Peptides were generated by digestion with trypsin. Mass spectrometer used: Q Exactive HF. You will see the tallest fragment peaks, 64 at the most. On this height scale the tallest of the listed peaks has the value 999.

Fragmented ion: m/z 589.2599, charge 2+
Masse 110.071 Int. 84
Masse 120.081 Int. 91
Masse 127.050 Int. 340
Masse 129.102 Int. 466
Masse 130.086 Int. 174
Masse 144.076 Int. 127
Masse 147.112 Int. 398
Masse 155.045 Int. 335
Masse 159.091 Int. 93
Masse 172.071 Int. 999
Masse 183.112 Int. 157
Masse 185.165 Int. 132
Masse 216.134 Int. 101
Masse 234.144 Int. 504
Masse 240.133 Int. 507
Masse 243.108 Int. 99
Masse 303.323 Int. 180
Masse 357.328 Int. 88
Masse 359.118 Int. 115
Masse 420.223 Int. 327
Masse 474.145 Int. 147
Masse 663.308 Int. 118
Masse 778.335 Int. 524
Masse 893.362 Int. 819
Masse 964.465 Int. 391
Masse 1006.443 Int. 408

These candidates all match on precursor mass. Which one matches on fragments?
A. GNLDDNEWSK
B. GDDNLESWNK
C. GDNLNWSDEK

A (GNLDDNEWSK).

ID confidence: 99%
Ions assigned: 129.102 = y1-H2O, 130.086 = y1-NH3, 144.076 = a2, 147.112 = y1, 155.045 = b2-NH3, 159.091 = immonium W, 172.071 = b2, 216.134 = y2-H2O, 234.144 = y2, 359.118 = int. DNE, 420.223 = y3, 474.145 = int. DDNE, 663.308 = y5, 778.335 = y6, 893.362 = y7, 1006.443 = y8